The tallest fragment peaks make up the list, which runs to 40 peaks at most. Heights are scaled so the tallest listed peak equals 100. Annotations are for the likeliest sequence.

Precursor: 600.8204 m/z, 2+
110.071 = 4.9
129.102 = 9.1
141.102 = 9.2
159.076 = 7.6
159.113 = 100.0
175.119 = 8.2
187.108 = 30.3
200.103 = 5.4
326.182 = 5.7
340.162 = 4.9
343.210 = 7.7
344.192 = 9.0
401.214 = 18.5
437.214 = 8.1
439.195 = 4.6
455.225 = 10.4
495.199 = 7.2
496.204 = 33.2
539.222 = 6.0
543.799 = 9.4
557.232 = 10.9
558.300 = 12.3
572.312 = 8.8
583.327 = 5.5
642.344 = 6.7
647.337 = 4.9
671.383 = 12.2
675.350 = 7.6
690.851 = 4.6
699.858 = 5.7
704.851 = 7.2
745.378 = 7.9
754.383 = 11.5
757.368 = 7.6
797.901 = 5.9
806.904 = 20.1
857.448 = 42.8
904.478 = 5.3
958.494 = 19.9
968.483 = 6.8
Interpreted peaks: 175.119 = y1, 343.210 = y3, 558.300 = y5, 671.383 = y6, 857.448 = y8, 958.494 = y9, 344.192 = b2, 401.214 = b3, 326.182 = b2-H2O
Rank 1: K(+114.04)TGEITNPAR, probability 99%
Precursor mass error: +0.3 ppm | Explained intensity: 27% | Backbone bonds with an ion: 7 of 9 | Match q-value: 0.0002 | Protein match: Phosphoglycerate kinase (A0A0F7SEK8) | Protein positions: 32-41 | Species: Phaffia rhodozyma | Neutral mass: 1199.626 Da | Order taken from the database: T6-N7, P8-A9

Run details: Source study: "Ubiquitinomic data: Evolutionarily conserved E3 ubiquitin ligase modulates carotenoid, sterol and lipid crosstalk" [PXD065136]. The biological material was derived from Phaffia rhodozyma. Experimental condition: strain: CBS 6938; genotype: wild type; material: cells; time: 12 h culture; extract: K-ε-GG ubiquitin remnant peptide enrichment. Digest: trypsin. Peptides were fragmented with HCD and the spectra were recorded on Q Exactive HF-X.